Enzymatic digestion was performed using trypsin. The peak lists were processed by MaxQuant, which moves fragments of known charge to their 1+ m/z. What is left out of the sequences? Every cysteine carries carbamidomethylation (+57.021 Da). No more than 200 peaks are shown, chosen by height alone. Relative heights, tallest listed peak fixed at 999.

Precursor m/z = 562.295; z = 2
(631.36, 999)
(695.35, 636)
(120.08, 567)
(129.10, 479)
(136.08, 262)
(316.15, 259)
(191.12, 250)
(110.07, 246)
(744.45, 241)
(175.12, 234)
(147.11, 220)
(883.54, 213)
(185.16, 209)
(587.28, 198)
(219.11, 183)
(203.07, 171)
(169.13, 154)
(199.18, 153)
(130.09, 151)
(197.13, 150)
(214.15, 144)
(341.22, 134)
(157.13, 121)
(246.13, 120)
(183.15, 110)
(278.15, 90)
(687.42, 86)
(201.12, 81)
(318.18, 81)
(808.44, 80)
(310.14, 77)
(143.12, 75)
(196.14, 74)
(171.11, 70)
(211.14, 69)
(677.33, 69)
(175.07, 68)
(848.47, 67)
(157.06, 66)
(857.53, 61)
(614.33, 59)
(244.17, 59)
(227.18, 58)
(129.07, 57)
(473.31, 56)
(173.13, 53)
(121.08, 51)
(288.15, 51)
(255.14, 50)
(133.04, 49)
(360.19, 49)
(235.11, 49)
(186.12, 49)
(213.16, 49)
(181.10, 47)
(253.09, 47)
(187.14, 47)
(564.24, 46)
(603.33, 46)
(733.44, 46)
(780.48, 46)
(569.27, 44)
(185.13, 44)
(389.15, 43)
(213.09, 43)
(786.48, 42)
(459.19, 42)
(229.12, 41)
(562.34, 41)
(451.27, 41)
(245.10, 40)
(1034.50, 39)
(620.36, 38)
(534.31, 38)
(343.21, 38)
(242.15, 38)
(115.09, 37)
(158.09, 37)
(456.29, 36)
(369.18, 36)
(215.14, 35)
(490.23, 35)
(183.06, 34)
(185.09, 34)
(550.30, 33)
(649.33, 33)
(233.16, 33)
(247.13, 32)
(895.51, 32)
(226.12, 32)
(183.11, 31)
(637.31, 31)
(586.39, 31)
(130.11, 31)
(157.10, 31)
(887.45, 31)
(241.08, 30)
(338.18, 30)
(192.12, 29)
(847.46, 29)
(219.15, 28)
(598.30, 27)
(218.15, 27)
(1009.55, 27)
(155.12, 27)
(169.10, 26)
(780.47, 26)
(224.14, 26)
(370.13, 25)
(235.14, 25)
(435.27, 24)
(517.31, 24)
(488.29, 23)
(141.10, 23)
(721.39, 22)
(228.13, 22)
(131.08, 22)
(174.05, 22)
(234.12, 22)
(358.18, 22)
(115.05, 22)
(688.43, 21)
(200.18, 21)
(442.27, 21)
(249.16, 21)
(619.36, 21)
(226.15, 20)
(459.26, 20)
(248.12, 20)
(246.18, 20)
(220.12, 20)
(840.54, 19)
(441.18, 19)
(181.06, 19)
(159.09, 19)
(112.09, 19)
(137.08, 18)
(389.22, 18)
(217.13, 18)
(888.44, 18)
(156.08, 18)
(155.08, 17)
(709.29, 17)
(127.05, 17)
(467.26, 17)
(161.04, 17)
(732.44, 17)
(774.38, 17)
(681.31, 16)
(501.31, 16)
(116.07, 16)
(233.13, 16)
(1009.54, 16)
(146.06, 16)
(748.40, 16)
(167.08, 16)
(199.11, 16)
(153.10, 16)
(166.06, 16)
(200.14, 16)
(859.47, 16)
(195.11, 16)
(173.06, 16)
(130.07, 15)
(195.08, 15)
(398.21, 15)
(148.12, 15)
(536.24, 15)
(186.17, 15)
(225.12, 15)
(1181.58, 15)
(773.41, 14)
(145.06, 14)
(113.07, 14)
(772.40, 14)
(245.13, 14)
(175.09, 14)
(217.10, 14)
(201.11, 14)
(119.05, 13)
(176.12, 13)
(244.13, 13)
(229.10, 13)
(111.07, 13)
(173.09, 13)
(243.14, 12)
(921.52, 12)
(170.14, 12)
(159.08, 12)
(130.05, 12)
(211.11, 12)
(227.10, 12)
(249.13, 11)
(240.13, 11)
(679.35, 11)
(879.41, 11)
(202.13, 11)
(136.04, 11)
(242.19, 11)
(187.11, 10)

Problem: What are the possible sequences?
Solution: SDILPM[+15.9949]LYR, 99%

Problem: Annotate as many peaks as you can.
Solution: y5-CH4SO+ 631.36, y5+ 695.35, immonium Y 136.08, b3+ 316.15, y6-CH4SO+ 744.45, y1+ 175.12, b2+ 203.07, y6+ 808.44, a2+ 175.07, y7-CH4SO+ 857.53, a3+ 288.15, y3+ 451.27, y1-NH3+ 158.09, y2+ 338.18, y4+ 598.30, immonium R-NH3 112.09, immonium Y M+1 137.08, y1+ M+1 176.12, y7+ 921.52

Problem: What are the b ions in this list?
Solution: b2 and b3.

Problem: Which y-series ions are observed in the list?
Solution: y1, y2, y3, y4, y5, y6 and y7.

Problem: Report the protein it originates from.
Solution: SCY1-like protein 2 (LOC118276260, A0A9R0EQA8, Spodoptera frugiperda), residues 445 to 453; the same sequence is also encoded elsewhere (other genes: 2).

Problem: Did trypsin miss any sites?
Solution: Count: 0.